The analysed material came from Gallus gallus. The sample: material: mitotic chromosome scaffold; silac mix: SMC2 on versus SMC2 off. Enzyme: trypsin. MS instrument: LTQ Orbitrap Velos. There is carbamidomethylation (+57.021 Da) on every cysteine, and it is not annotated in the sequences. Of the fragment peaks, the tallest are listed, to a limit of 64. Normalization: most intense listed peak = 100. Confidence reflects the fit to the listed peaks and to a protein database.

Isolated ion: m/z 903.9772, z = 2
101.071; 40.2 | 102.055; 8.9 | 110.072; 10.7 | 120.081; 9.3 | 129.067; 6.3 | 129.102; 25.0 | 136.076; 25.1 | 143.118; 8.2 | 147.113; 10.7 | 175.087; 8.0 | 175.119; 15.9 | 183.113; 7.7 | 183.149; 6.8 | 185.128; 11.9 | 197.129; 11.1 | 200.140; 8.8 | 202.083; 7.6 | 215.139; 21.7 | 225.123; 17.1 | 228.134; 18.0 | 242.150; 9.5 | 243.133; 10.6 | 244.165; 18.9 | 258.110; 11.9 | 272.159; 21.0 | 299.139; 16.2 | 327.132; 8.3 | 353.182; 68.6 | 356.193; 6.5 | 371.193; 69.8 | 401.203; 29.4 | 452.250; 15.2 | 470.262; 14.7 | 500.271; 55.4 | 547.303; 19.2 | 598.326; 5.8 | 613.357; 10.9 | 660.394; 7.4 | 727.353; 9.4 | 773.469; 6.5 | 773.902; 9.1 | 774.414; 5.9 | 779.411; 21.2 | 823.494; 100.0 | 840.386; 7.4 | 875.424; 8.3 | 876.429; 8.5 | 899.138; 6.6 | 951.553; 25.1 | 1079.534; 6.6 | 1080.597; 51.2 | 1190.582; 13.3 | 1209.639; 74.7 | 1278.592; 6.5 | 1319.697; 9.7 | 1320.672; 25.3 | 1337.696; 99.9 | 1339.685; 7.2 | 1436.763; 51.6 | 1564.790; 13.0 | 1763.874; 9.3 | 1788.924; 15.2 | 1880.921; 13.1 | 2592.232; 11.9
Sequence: EIQVQEEQPLIVESR[Label:13C(6)15N(4)] (near certain)
Modifications: a heavy SILAC label on R15
Monoisotopic mass: 1805.9399 Da
Share of listed intensity explained: 70%
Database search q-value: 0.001
Taxon: Gallus gallus
Fragment ions:
101.071	immonium Q
102.055	a1
185.128	y1
200.140	internal-QV-CO
215.139	a2
225.123	b2-H2O
228.134	internal-QV
242.150	internal-IQ
243.133	b2
258.110	internal-QE
272.159	y2
353.182	b3-H2O
356.193	internal-QVQ
371.193	b3
401.203	y3
452.250	b4-H2O
470.262	b4
500.271	y4
598.326	b5
613.357	y5
773.902	y13-H2O++
823.494	y7
951.553	y8
1080.597	y9
1209.639	y10
1319.697	y11-H2O
1320.672	y11-NH3
1337.696	y11
1436.763	y12